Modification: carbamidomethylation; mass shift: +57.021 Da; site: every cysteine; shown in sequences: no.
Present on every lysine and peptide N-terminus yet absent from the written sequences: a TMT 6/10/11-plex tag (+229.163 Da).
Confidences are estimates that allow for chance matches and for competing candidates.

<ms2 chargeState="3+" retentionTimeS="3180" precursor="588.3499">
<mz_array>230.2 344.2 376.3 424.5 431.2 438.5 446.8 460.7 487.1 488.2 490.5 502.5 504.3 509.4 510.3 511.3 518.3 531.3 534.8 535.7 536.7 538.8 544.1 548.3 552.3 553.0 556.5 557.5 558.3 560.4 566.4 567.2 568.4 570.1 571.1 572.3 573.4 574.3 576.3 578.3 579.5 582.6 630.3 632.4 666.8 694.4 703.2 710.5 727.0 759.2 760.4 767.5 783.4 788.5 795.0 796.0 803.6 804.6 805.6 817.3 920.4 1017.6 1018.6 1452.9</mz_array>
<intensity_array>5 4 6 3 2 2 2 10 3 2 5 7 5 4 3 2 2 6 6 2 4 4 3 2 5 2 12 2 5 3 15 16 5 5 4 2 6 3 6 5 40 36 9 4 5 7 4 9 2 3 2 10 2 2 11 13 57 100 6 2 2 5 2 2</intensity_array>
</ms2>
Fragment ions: 344.2 (b1); 376.3 (y1); 438.5 (b4^2); 502.5 (b5^2); 504.3 (y2); 518.3 (b3); 566.4 (b6^2); 582.6 (parent-H2O^3); 630.3 (b7^2); 632.4 (y3); 666.8 (y7^2); 694.4 (b8^2); 710.5 (y8^2)
Candidate: NSSKQQQQK
Est. probability: 0.99
Monoisotopic mass: 1762.0306 Da
Mass error: -1.5 ppm
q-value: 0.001
Precursor neutral mass: 1762.028 Da
Stretches of unproven order: none

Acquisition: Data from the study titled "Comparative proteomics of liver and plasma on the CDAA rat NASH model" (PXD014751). The analysed material came from Rattus norvegicus. Sample conditions: strain: Han Wistar (RjHan:WI); time: 12 weeks on diet; diet: CDAA and CSAA animals mixed in one TMT plex. Proteins were cut into peptides with trypsin. Instrument used: Orbitrap Fusion Lumos. Fragmentation used: CID. Expect fragment mass errors of up to 0.5 m/z.